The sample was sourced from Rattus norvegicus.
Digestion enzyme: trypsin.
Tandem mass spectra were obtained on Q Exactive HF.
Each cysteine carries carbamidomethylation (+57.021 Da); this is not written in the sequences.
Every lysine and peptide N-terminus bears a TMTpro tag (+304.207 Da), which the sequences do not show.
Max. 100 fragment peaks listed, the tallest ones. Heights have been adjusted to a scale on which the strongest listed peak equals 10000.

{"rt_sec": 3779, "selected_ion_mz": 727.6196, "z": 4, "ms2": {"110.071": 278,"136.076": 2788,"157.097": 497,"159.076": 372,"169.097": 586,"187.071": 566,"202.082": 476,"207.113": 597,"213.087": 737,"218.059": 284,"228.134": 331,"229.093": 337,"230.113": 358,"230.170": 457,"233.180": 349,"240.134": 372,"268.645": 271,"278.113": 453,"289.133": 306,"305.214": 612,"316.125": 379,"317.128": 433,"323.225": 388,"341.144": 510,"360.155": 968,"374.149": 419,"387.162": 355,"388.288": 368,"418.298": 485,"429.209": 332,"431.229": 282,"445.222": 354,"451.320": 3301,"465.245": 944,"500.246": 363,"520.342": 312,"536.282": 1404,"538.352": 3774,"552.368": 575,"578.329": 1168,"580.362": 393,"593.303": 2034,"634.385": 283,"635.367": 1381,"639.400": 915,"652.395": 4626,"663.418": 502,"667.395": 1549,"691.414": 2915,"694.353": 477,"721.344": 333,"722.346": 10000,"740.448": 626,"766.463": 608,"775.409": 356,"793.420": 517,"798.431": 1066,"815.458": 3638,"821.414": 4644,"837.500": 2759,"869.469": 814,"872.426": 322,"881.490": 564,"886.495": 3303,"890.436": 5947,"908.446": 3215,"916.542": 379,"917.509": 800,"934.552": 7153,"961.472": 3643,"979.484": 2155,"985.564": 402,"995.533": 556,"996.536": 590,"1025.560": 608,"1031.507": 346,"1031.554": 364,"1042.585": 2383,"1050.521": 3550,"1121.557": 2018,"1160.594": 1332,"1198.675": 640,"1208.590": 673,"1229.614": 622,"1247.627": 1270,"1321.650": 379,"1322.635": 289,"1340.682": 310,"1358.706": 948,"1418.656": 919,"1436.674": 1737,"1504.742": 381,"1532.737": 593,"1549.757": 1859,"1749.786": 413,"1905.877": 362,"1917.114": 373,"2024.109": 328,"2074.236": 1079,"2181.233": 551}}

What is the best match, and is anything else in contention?
#1 CAGEVSAAASNNICGVGVAYNSK	firm

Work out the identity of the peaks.
136.076 [imm Y], 157.097 [int. GV], 159.076 [int. SA], 187.071 [int. GE], 202.082 [int. SN], 218.059 [int. CG], 228.134 [int. NI], 229.093 [int. NN], 230.113 [int. SAA], 278.113 [int. YN], 305.214 [tag ion], 316.125 [int. SNN], 317.128 [int. CGV], 374.149 [int. CGVG], 387.162 [int. ASNN], 429.209 [int. SNNI], 451.320 [y1], 465.245 [b1], 520.342 [y2-18], 536.282 [b2], 538.352 [y2], 593.303 [b3], 634.385 [y3-18], 635.367 [y3-17], 652.395 [y3], 694.353 [a4], 722.346 [b4], 793.420 [y12^2+], 798.431 [y4-17], 815.458 [y4], 821.414 [b5], 869.469 [y5-17], 886.495 [y5], 890.436 [b6-18], 908.446 [b6], 961.472 [b7-18], 979.484 [b7], 985.564 [y6], 1025.560 [y7-17], 1042.585 [y7], 1050.521 [b8], 1121.557 [b9], 1198.675 [y9], 1208.590 [b10], 1322.635 [b11], 1358.706 [y10], 1418.656 [b12-18], 1436.674 [b12], 1532.737 [b13-17], 1549.757 [b13], 1749.786 [b15-17], 1905.877 [b17-17]

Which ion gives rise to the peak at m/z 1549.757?
That peak, m/z 1549.757, is b13: the first 13 residues (CAGEVSAAASNNI), charge 1+.

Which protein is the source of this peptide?
Neuroendocrine convertase 2 (Pcsk2, P28841), residues 211 to 233.